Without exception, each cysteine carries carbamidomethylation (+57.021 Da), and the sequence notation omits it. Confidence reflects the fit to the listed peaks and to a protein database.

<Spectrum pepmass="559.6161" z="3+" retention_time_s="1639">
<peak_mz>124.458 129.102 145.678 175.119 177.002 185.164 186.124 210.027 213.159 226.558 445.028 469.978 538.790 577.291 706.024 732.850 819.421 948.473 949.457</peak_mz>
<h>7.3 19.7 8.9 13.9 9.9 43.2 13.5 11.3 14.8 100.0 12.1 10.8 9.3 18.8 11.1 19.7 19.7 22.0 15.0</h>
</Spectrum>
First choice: IVDSEGKEEISTVDR (prob. 0.90)
Modifications: none | Matched intensity: 46% | Bond coverage: 6 of 14 | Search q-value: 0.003 | From protein: Dihydrolipoyl dehydrogenase (SAMN02745226_00023, A0A1M7RQX1) | Species: Fervidobacterium gondwanense | Order taken from the database: I1-V2, D3-G6, E9-I10, S11-D14
Ions assigned:
y1	175.12
y5	577.29
y7	819.42
y8	948.47
y9++	538.79
y13++	732.85
b2	213.16
a2	185.16
internal GK	186.12

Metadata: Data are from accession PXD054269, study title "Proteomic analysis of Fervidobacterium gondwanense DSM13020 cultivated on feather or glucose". Organism(s): Fervidobacterium gondwanense DSM 13020. Proteins were subjected to digestion with trypsin. The measurements were made on Orbitrap Exploris 480.